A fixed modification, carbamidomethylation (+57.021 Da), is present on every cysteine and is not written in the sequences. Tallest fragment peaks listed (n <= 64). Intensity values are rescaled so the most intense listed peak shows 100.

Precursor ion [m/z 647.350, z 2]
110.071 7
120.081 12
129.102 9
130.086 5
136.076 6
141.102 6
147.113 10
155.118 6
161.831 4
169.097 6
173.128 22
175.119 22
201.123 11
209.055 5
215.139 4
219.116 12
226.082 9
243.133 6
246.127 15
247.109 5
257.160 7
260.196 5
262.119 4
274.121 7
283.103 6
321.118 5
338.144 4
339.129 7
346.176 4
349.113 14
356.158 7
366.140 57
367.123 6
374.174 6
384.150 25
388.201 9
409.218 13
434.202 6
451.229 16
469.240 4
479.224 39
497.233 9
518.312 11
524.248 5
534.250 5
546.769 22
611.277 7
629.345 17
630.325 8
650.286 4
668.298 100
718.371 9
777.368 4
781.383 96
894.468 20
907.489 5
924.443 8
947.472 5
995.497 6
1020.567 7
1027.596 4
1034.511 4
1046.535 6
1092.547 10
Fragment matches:
- y1, 147.113
- y2, 260.196
- y8, 907.489
- y9, 1020.567
- b2, 274.121
- b5, 630.325
- y1-H2O, 129.102
- y1-NH3, 130.086
- a2, 246.127
- imm(F), 120.081
Match: CLLDKEFGAIK
Est. probability: 90%
Alternatives: none
Calculated mass: 1292.6799 Da
Explained intensity: 10%
Bond coverage: 5 of 10
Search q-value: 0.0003
Taxon: Segatella baroniae
Neutral mass: 1292.685 Da
Residues the ladder does not order: C1-L2, D4-K5, E6-A9

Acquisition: Species: Segatella baroniae B14. Digestion enzyme: trypsin. The instrument was Q Exactive HF, and the fragmentation method was HCD.